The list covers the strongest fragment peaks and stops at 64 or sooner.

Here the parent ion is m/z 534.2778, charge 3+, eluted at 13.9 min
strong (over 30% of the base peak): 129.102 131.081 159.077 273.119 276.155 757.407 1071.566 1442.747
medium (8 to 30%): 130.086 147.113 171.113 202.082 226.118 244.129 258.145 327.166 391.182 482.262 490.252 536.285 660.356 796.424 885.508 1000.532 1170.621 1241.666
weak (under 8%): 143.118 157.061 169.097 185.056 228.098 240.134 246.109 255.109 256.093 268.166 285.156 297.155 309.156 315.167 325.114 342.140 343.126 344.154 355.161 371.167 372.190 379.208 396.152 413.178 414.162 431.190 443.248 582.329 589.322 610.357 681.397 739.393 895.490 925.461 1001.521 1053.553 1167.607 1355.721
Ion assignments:
147.113: y1 +K
276.155: y2 +E
391.182: y3 +D
490.252: y4 +V
589.322: y5 +V
660.356: y6 +A
757.407: y7 +P
379.208: y7(2+)
885.508: y8 +K
1000.532: y9 +D
1071.566: y10 +A
536.285: y10(2+)
1170.621: y11 +V
1241.666: y12 +A
1355.721: y13 +N
1442.747: y14 +S
159.077: b2 +SA
246.109: b3 +S
431.190: b5 +NA
129.102: y1-H2O
130.086: y1-NH3
258.145: y2-H2O
739.393: y7-H2O
1053.553: y10-H2O
228.098: b3-H2O
342.140: b4-H2O
343.126: b4-NH3
413.178: b5-H2O
414.162: b5-NH3
131.081: a2
143.118: internal AV-CO
169.097: internal PA
171.113: internal AV
202.082: internal SN
244.129: internal DK
255.109: internal ASN-H2O
268.166: internal PAV
273.119: internal ASN
285.156: internal NAV
315.167: internal ADK
344.154: internal ASNA
372.190: internal SNAV
482.262: internal PAVVD
Match: SASNAVADKPAVVDEK (0.99)
Elemental formula: C67H113N19O26
Bonds covered: 14 of 15
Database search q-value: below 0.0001
Protein's organism: Sordaria macrospora
Precursor neutral mass: 1599.812 Da

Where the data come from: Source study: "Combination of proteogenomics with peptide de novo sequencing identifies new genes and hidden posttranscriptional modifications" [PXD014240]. The sample is from Sordaria macrospora. Conditions of this sample: strain: R19027 (wild type); genotype: wild type; genome: PRJNA391581; material: mycelium; time: 7 days; medium: BMM liquid medium; method: trypsin digestion, pH 8. enzyme=trypsin.